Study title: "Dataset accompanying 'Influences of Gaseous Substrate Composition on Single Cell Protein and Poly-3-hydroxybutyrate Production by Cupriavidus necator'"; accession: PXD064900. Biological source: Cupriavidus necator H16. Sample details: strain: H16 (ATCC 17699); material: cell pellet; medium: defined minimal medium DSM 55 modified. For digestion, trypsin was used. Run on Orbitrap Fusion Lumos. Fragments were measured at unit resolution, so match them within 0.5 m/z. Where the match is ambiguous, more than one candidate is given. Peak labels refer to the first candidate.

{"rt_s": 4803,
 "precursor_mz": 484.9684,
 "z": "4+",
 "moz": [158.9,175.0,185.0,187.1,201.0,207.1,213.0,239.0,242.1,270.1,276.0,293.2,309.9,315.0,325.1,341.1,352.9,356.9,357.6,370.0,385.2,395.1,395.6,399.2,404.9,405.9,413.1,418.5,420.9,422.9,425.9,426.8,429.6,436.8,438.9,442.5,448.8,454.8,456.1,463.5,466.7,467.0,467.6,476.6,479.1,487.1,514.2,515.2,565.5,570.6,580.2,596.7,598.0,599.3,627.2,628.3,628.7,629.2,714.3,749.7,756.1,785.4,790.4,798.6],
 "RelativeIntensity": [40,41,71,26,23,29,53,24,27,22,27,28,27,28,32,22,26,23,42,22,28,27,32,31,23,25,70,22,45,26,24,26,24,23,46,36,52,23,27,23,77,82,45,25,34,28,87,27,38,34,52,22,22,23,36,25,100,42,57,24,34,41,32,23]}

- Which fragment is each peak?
  175.0 (y1), 276.0 (y2), 413.1 (y3), 207.1 (y3²⁺), 514.2 (y4), 790.4 (y6), 399.2 (y9³⁺), 395.1 (y3-H2O), 325.1 (b4-H2O), 627.2 (b6 or y5), 515.2 (y4 iso1)

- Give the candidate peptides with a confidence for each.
  1. GGEVM[+15.9949]HDEFEYLTHTR [almost certain, 98%]